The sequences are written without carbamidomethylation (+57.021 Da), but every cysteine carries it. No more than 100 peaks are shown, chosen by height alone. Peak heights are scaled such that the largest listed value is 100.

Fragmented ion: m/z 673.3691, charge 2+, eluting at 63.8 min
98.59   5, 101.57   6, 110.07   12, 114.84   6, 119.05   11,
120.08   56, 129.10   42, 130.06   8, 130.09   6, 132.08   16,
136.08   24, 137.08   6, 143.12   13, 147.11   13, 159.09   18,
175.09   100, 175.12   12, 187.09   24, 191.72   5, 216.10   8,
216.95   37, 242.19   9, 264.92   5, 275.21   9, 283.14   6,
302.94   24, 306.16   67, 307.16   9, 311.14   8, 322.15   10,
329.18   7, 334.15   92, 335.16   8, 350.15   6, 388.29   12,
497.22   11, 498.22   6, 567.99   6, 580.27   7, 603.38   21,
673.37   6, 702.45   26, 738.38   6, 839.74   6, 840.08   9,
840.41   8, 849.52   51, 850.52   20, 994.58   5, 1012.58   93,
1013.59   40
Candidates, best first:
- FWYFVSQLKK	99%
Monoisotopic mass: 1344.7230 Da | Error: +0.4 ppm | Bond coverage: 7 of 9 | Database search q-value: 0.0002 | Protein's organism: Homo sapiens | Measured neutral mass: 1344.724 Da
Labelled peaks: y8 1012.58, b2 334.15, a2 306.16, immonium F 120.08, y7 849.52, y1-H2O 129.10, y8+i 1013.59, y6 702.45, immonium Y 136.08, y5 603.38, y7+i 850.52, immonium W 159.09, y1 147.11, y3 388.29, b3 497.22, internal WY-CO 322.15, a2+i 307.16, internal LK 242.19, y2 275.21, internal YF 311.14, b2+i 335.16, internal SQ 216.10, internal SQL 329.18, internal YF-CO 283.14, precursor^2 673.37, y1-NH3 130.09, b3+i 498.22, immonium Y+i 137.08, internal WY 350.15, y8-H2O 994.58

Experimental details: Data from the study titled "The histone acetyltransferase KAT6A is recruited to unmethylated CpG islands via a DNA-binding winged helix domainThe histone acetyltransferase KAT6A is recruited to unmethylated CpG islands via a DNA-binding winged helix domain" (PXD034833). The sample material stems from Homo sapiens. Recorded for this sample: strain: HEK293; material: cells; extract: FLAG immunoprecipitation. The digesting enzyme was trypsin. Instrument: Q Exactive HF; fragmentation: HCD.